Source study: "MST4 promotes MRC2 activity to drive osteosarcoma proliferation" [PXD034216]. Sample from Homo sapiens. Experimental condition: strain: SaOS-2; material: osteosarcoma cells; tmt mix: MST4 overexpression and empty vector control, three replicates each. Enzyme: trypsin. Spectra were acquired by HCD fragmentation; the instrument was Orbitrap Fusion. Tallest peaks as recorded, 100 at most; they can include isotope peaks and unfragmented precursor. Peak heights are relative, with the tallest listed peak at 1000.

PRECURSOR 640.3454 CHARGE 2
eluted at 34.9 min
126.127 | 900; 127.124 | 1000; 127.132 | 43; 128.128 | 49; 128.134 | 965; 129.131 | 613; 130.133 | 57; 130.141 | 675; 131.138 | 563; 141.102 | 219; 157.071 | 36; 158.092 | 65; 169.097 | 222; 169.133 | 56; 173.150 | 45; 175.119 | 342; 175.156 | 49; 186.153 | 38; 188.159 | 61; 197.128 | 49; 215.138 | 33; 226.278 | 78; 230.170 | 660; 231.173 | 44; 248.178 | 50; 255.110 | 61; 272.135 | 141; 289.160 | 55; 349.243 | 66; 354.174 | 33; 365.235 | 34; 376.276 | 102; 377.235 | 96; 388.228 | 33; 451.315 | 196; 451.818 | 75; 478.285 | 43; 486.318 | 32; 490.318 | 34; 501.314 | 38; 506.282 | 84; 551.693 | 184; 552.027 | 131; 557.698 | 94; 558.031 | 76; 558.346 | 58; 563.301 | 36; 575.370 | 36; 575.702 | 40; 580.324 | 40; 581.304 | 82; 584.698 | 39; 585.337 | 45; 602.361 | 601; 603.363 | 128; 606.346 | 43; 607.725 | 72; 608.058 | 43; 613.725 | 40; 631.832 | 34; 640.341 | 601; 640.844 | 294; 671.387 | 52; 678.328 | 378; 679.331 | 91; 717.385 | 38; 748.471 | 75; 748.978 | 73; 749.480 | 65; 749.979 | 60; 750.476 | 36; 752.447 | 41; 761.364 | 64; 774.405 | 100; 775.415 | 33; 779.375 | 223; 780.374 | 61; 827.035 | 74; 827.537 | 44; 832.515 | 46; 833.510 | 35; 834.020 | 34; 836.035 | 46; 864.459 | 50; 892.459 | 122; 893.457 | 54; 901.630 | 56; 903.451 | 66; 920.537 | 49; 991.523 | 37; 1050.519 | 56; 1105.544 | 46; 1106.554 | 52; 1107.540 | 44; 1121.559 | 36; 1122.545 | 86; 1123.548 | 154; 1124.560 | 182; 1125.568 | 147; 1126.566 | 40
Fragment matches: [(175.119, "y1"), (289.160, "y2"), (388.228, "y3"), (501.314, "y4"), (602.361, "y5"), (717.385, "y6"), (774.405, "y7"), (903.451, "y8"), (377.235, "b1"), (506.282, "b2"), (563.301, "b3"), (678.328, "b4"), (779.375, "b5"), (892.459, "b6"), (991.523, "b7"), (158.092, "y1-NH3"), (272.135, "y2-NH3"), (585.337, "y5-NH3"), (761.364, "b5-H2O"), (349.243, "a1"), (478.285, "a2"), (864.459, "a6"), (631.832, "parent-NH3^2"), (640.341, "parent^2"), (230.170, "cleaved tag"), (126.127, "reporter"), (127.124, "reporter"), (127.132, "reporter"), (128.128, "reporter"), (128.134, "reporter"), (129.131, "reporter"), (130.133, "reporter"), (130.141, "reporter"), (131.138, "reporter"), (231.173, "cleaved tag M+1"), (603.363, "y5 M+1"), (640.844, "parent^2 M+1"), (679.331, "b4 M+1"), (775.415, "y7 M+1"), (780.374, "b5 M+1"), (893.457, "b6 M+1")]
Leading candidate: [+229.1629]-FEGDTLVNR
Posterior probability: 99%
Formula: C53[13C]4H91N14[15N]O18 | Intensity explained: 70% | From protein: Green fluorescent protein (GFP, P42212) | Position in protein: 114-122 | Order not fixed by the main ion series: none